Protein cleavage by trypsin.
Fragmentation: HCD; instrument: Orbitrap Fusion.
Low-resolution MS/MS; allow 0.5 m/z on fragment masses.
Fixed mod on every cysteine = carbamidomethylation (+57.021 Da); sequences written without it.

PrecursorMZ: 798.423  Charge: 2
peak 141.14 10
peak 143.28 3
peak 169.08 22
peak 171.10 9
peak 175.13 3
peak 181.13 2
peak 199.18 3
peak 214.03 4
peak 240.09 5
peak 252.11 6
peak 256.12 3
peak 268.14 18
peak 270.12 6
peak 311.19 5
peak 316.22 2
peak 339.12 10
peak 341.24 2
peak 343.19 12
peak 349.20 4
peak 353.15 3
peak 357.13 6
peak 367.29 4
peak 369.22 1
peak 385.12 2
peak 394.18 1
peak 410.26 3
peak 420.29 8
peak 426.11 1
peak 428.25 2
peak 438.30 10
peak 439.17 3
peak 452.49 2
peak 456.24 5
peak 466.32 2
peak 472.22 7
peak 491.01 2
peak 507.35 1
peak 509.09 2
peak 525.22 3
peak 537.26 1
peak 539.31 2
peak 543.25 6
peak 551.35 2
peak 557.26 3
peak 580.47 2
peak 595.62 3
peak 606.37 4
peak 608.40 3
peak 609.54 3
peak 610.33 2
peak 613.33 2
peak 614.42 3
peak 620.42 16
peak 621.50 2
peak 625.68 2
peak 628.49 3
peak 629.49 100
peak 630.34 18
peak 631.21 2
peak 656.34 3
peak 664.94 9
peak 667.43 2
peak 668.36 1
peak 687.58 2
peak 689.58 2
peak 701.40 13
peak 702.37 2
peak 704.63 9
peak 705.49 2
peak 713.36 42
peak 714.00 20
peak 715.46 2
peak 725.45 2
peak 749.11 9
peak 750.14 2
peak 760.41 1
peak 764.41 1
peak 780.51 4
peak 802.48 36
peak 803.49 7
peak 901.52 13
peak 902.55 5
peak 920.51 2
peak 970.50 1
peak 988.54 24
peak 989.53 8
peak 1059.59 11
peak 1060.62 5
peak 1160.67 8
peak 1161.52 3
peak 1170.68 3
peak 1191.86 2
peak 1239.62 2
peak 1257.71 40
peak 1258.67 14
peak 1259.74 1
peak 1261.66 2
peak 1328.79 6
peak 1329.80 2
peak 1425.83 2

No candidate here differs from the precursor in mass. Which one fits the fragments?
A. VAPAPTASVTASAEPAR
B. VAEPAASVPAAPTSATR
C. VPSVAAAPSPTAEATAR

A
b and y ions with a match: 24 for A, 8 for B and 5 for C.

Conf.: 0.99
Peak annotations: 143.28 a2, 171.10 b2, 175.13 y1, 268.14 b3, 311.19 a4, 339.12 b4, 343.19 y3, 472.22 y4, 525.22 y5-H2O, 543.25 y5, 580.47 a7, 608.40 b7, 613.33 y6-NH3, 620.42 y13-H2O 2+, 629.49 y13 2+, 630.34 y6, 631.21 y6 iso1, 664.94 y14 2+, 667.43 a8, 701.40 y7, 702.37 y7 iso1, 704.63 y15-H2O 2+, 713.36 y15 2+, 749.11 y16 2+, 802.48 y8, 803.49 y8 iso1, 901.52 y9, 902.55 y9 iso1, 988.54 y10, 989.53 y10 iso1, 1059.59 y11, 1060.62 y11 iso1, 1160.67 y12, 1161.52 y12 iso1, 1239.62 y13-H2O, 1257.71 y13, 1258.67 y13 iso1, 1328.79 y14, 1329.80 y14 iso1